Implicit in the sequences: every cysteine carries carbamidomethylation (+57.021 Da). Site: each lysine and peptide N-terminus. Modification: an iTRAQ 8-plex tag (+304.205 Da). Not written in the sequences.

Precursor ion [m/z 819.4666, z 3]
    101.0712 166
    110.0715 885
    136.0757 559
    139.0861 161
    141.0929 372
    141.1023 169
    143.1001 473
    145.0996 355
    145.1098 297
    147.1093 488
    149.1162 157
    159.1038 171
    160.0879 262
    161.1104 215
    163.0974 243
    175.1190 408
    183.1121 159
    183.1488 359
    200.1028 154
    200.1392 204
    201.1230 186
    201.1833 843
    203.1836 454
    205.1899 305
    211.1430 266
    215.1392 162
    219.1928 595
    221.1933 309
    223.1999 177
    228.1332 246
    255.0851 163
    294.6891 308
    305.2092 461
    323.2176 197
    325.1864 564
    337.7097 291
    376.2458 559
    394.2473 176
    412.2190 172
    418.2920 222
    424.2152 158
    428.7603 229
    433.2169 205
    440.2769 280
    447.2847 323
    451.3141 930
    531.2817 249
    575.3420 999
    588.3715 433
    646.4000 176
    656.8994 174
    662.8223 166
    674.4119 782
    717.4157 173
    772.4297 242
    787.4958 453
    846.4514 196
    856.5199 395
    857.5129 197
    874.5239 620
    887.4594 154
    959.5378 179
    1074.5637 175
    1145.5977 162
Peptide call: AAQVLSPINLADLEEHK, 0.99
Mods: only the fixed ones | Monoisotopic mass: 2455.3896 Da | Precursor mass error: -4.7 ppm | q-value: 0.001 | Species: Microcystis aeruginosa | Measured neutral mass: 2455.378 Da | Residues whose order the peaks leave open: P7-L10
Fragment ions: 575.3420 is b3 | 451.3141 is y1 | 110.0715 is H immonium | 674.4119 is b4 | 874.5239 is b6 | 325.1864 is PIN internal | 376.2458 is b1 | 305.2092 is tag ion | 787.4958 is b5 | 588.3715 is y2 | 856.5199 is b6-H2O | 447.2847 is b2 | 294.6891 is y2^2 | 846.4514 is y4 | 959.5378 is y5 | 1074.5637 is y6 | 717.4157 is y3 | 101.0712 is Q immonium | 1145.5977 is y7

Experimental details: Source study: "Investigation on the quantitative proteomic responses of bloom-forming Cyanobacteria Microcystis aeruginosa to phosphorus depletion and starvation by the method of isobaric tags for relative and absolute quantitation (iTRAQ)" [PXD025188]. The biological material was derived from Microcystis aeruginosa. Cells ground in liquid nitrogen, TCA/acetone precipitation, SDT lysis, FASP trypsin digestion, 8-plex iTRAQ labelling, pooled, SCX fractionation into 15 fractions, C18 nanoLC-MS/MS (60 min) on Q Exactive, positive mode, top-10 HCD. Experimental condition: strain: FACHB-905; material: cells; medium: BG-11 with varied phosphorus; time: 7 days; mixed conditions: phosphorus 5.4 mg/L (2 replicates), 0.054 mg/L (3 replicates), 0 mg/L (3 replicates); fraction: SCX fraction 10. Digestion protease: trypsin. Measured on Q Exactive HF (HCD).